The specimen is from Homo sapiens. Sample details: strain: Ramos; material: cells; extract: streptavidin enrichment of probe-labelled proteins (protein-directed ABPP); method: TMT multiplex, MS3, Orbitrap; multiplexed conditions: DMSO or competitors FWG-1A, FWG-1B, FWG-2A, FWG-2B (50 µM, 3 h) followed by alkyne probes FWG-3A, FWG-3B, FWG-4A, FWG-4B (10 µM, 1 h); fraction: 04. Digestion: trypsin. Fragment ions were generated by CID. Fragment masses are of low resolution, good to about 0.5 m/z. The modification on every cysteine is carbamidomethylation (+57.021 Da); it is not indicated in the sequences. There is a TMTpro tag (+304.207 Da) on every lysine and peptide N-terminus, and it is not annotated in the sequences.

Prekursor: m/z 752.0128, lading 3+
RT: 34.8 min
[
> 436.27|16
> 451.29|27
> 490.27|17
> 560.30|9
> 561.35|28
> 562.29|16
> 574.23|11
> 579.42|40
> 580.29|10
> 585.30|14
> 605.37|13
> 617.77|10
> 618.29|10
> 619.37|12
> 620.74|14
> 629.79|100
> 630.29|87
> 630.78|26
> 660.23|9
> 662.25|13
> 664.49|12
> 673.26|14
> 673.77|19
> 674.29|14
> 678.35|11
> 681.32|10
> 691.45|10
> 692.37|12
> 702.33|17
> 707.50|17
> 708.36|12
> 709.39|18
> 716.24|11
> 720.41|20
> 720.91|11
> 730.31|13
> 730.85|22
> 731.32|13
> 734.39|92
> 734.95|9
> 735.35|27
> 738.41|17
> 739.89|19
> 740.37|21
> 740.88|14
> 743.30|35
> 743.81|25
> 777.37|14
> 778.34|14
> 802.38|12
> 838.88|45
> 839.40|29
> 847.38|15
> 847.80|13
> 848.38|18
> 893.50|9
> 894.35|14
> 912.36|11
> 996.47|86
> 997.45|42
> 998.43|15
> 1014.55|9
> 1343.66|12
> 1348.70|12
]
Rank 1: MPCESSPPESADTPTSTR - 90%
Modified residues: only the fixed ones | Chemical formula: C85[13C]7H149N23[15N]2O36S2 | Calculated mass: 2253.0214 Da | Error: -2.1 ppm | Cleavages seen: 8 of 17 | From protein: Proliferation marker protein Ki-67 (MKI67, P46013) | Measured neutral mass: 2253.017 Da
Marked peaks:
[
> 436.27|16 b1
> 451.29|27 unknown
> 490.27|17 unknown
> 560.30|9 unknown
> 561.35|28 y5
> 562.29|16 unknown
> 574.23|11 unknown
> 579.42|40 unknown
> 580.29|10 unknown
> 585.30|14 unknown
> 605.37|13 unknown
> 617.77|10 unknown
> 618.29|10 unknown
> 619.37|12 unknown
> 620.74|14 unknown
> 629.79|100 y12(2+)
> 630.29|87 unknown
> 630.78|26 unknown
> 660.23|9 b9(2+)
> 662.25|13 y6
> 664.49|12 unknown
> 673.26|14 y13(2+)
> 673.77|19 unknown
> 674.29|14 unknown
> 678.35|11 unknown
> 681.32|10 unknown
> 691.45|10 unknown
> 692.37|12 unknown
> 702.33|17 unknown
> 707.50|17 unknown
> 708.36|12 unknown
> 709.39|18 unknown
> 716.24|11 unknown
> 720.41|20 unknown
> 720.91|11 unknown
> 730.31|13 unknown
> 730.85|22 unknown
> 731.32|13 unknown
> 734.39|92 unknown
> 734.95|9 unknown
> 735.35|27 unknown
> 738.41|17 unknown
> 739.89|19 unknown
> 740.37|21 unknown
> 740.88|14 unknown
> 743.30|35 unknown
> 743.81|25 unknown
> 777.37|14 y7
> 778.34|14 unknown
> 802.38|12 unknown
> 838.88|45 unknown
> 839.40|29 unknown
> 847.38|15 b13(2+)
> 847.80|13 unknown
> 848.38|18 y8
> 893.50|9 unknown
> 894.35|14 unknown
> 912.36|11 unknown
> 996.47|86 b6
> 997.45|42 b6 iso1
> 998.43|15 unknown
> 1014.55|9 unknown
> 1343.66|12 unknown
> 1348.70|12 unknown
]